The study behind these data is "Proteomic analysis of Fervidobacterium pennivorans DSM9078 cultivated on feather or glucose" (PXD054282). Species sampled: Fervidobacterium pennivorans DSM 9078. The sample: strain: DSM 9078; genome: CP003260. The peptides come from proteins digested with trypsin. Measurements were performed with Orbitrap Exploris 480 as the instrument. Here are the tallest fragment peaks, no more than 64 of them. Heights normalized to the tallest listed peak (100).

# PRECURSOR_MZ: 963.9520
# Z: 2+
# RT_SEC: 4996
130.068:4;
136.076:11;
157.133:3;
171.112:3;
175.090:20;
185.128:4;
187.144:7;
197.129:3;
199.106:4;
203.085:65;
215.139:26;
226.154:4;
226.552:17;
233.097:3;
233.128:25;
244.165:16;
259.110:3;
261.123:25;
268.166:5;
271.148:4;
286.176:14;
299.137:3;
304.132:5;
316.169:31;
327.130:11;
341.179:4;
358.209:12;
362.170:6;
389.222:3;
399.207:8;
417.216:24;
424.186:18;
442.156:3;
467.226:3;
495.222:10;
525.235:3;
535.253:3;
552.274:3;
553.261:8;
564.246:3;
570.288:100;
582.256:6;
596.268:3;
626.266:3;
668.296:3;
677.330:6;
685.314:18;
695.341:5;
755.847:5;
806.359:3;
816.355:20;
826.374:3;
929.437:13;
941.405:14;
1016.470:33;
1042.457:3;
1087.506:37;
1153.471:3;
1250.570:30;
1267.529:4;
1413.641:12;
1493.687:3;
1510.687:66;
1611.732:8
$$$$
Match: MAITPYYASLMDPDNPK - 0.99
Mods: none
Molecular formula: C86H131N19O27S2
Monoisotopic mass: 1925.8903 Da
Mass error: -0.5 ppm
Share of listed intensity explained: 89%
Bonds covered: 13 of 16
Source protein: L-lysine 2,3-aminomutase (Ferpe_0541, H9UAY6)
Organism: Fervidobacterium pennivorans
Residues the ladder does not order: M1-A2, P13-D14, P16-K17
Ion assignments: 136.076: immonium Y, 157.133: internal AI-CO, 171.112: internal TP-CO, 175.090: a2, 185.128: internal AI, 187.144: internal IT-CO, 197.129: internal IT-H2O, 199.106: internal TP, 203.085: b2, 215.139: internal IT, 226.154: y2-H2O, 233.128: internal PY-CO, 244.165: y2, 261.123: internal PY, 268.166: internal AIT-H2O, 286.176: internal AIT, 316.169: b3, 327.130: internal PDN, 341.179: y3-NH3, 358.209: y3, 362.170: internal TPY, 389.222: a4, 399.207: b4-H2O, 417.216: b4, 424.186: internal PYY, 442.156: internal DPDN, 495.222: internal PYYA, 525.235: internal TPYY, 535.253: y10-H2O^2, 552.274: y5-H2O, 553.261: y5-NH3, 570.288: y5, 582.256: internal PYYAS, 677.330: b6, 685.314: y6, 695.341: internal PYYASL, 755.847: y13^2, 816.355: y7, 929.437: y8, 1016.470: y9, 1087.506: y10, 1250.570: y11, 1413.641: y12, 1510.687: y13, 1611.732: y14